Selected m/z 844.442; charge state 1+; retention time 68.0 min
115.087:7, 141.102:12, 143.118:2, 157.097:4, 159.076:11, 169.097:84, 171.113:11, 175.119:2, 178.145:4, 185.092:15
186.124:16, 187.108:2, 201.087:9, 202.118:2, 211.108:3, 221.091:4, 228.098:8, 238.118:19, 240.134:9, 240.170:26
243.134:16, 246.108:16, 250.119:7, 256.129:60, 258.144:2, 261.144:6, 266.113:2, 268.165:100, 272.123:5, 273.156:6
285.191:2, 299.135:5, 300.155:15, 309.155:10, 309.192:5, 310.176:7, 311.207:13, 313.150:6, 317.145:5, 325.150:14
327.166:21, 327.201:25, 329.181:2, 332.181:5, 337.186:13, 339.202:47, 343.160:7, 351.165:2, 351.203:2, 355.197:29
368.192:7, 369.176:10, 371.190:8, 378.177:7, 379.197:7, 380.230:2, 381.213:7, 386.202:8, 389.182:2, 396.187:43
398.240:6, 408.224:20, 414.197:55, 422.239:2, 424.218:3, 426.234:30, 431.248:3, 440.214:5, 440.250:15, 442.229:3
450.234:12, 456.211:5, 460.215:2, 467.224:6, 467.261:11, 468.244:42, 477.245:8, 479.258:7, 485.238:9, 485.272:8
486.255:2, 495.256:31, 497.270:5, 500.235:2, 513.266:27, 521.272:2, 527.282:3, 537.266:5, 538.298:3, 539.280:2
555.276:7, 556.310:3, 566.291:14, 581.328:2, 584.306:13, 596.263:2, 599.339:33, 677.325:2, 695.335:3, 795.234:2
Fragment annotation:
| m/z | ion |
|---|---|
| 261.144 | y2 +EL |
| 332.181 | y3 +A |
| 431.248 | y4 +V |
| 599.339 | y6 +PA |
| 159.076 | b2 +SA |
| 246.108 | b3 +S |
| 343.160 | b4 +P |
| 414.197 | b5 +A |
| 513.266 | b6 +V |
| 584.306 | b7 +A |
| 243.134 | y2-H2O |
| 581.328 | y6-H2O |
| 325.150 | b4-H2O |
| 396.187 | b5-H2O |
| 495.256 | b6-H2O |
| 566.291 | b7-H2O |
| 695.335 | b8-H2O |
| 386.202 | a5 |
| 485.272 | a6 |
| 556.310 | a7 |
| 238.118 | internal ASP-H2O |
| 256.129 | internal ASP |
| 268.165 | internal PAV |
| 300.155 | internal VAE |
| 327.166 | internal ASPA |
| 339.202 | internal PAVA |
| 355.197 | internal SPAV |
| 371.190 | internal AVAE |
| 468.244 | internal PAVAE |
Putative peptide: SASPAVAEL, probability 99%
Calculated monoisotopic mass: 843.4338 Da
Bond coverage: 6 of 8
Species: Homo sapiens
Observed mass: 843.435 Da
Stretches of unproven order: S1-A2, E8-L9

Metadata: Species of origin: Homo sapiens. Recorded for this sample: strain: CD4.221 HLA-C*03:03 transfectant; material: B cell line cells; treatment: HIV-1 NL4-3 infection; extract: HLA class I-bound peptides (W6/32 immunoprecipitation). Sample preparation did not include digestion with a protease. Measurements were performed with Orbitrap Fusion Lumos as the instrument.